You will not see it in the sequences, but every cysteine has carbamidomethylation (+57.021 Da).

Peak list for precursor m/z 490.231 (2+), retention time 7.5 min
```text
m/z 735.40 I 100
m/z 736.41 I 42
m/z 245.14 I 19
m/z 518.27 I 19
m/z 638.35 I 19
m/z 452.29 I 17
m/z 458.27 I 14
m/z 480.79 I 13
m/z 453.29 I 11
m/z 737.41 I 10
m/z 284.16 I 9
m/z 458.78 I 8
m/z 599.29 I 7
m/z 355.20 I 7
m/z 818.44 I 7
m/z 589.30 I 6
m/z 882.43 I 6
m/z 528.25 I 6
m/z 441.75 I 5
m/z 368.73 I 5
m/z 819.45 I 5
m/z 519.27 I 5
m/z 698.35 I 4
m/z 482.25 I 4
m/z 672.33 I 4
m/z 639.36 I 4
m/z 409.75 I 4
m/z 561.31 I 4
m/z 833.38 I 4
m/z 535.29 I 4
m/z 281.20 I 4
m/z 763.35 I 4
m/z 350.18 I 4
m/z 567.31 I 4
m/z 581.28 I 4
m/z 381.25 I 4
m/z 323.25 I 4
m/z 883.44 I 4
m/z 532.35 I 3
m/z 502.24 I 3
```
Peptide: PM(+15.99)PADAYAK
Est. probability: 99%
Mods: oxidation on M2; Share of listed intensity explained: 62%; Bond coverage: 7 of 8; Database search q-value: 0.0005; From protein: NADPH-dependent 1-acyldihydroxyacetone phosphate reductase (AYR1, P40471); Residues: 227-235
Peak annotations:
```text
m/z 735.40 I 100 y7+
m/z 736.41 I 42 y7+ isotope
m/z 245.14 I 19 b2+
m/z 518.27 I 19 unassigned
m/z 638.35 I 19 y6+
m/z 452.29 I 17 y4+
m/z 458.27 I 14 unassigned
m/z 480.79 I 13 unassigned
m/z 453.29 I 11 unassigned
m/z 737.41 I 10 unassigned
m/z 284.16 I 9 y5++
m/z 458.78 I 8 unassigned
m/z 599.29 I 7 b6+
m/z 355.20 I 7 unassigned
m/z 818.44 I 7 unassigned
m/z 589.30 I 6 unassigned
m/z 882.43 I 6 y8+
m/z 528.25 I 6 b5+
m/z 441.75 I 5 y8++
m/z 368.73 I 5 unassigned
m/z 819.45 I 5 unassigned
m/z 519.27 I 5 unassigned
m/z 698.35 I 4 unassigned
m/z 482.25 I 4 unassigned
m/z 672.33 I 4 unassigned
m/z 639.36 I 4 y6+ isotope
m/z 409.75 I 4 unassigned
m/z 561.31 I 4 unassigned
m/z 833.38 I 4 b8+
m/z 535.29 I 4 unassigned
m/z 281.20 I 4 unassigned
m/z 763.35 I 4 unassigned
m/z 350.18 I 4 unassigned
m/z 567.31 I 4 y5+
m/z 581.28 I 4 b6-H2O+
m/z 381.25 I 4 y3+
m/z 323.25 I 4 unassigned
m/z 883.44 I 4 y8+ isotope
m/z 532.35 I 3 unassigned
m/z 502.24 I 3 unassigned
```

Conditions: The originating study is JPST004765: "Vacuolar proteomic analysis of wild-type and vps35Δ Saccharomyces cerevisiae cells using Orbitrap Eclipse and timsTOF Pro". This sample is of Saccharomyces cerevisiae origin. Vacuoles isolated from stationary-phase yeast cells; label-free LC-MS/MS acquired on Orbitrap Eclipse and timsTOF Pro for cross-validation. Sample conditions: strain: BY4741; material: isolated vacuoles; genotype: vps35 deletion; time: stationary phase. Proteolytic enzyme: trypsin. MS2 resolution: low (0.5 m/z tolerance).